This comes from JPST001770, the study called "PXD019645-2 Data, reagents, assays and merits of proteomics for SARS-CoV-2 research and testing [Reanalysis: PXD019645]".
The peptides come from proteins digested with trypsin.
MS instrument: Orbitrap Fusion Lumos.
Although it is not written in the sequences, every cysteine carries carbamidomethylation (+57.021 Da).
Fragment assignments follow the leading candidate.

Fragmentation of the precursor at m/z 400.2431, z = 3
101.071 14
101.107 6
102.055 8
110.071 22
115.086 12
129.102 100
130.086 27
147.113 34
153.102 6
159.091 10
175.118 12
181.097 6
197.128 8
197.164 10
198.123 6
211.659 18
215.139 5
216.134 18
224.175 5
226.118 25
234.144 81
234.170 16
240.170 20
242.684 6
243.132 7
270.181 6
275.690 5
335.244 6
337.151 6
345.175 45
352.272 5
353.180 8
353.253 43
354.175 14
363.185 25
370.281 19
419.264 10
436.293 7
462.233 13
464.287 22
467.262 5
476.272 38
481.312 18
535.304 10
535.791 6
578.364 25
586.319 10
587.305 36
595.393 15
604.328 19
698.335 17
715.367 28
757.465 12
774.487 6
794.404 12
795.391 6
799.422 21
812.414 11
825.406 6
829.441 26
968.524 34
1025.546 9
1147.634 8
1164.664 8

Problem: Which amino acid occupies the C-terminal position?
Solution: It is lysine (K).

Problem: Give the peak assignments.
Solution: 147.113 -> y1 +K, 234.144 -> y2 +S, 363.185 -> y3 +E, 476.272 -> y4 +L, 604.328 -> y5 +Q, 829.441 -> y7 +PQ, 129.102 -> b2(2+) +KK, 370.281 -> b3 +I, 234.170 -> b4(2+) +P, 595.393 -> b5 +Q, 130.086 -> y1-NH3, 216.134 -> y2-H2O, 345.175 -> y3-H2O, 586.319 -> y5-H2O, 587.305 -> y5-NH3, 715.367 -> y6-NH3, 812.414 -> y7-NH3, 240.170 -> b2-NH3, 352.272 -> b3-H2O, 353.253 -> b3-NH3, 578.364 -> b5-NH3, 101.107 -> a1, 198.123 -> int(PQ-CO), 215.139 -> int(LE-CO), 226.118 -> int(PQ), 243.132 -> int(LE), 354.175 -> int(PQQ), 467.262 -> int(IPQQ), 101.071 -> Q immonium, 102.055 -> E immonium

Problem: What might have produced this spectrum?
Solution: KKIPQQLESK
Reliability: 0.99

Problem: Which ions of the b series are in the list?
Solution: b2, b3, b4 and b5.

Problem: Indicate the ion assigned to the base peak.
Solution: Ion b2(2+) is the peak at m/z 129.102: the first 2 residues (KK), charge 2+.

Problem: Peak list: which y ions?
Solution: y1, y2, y3, y4, y5 and y7.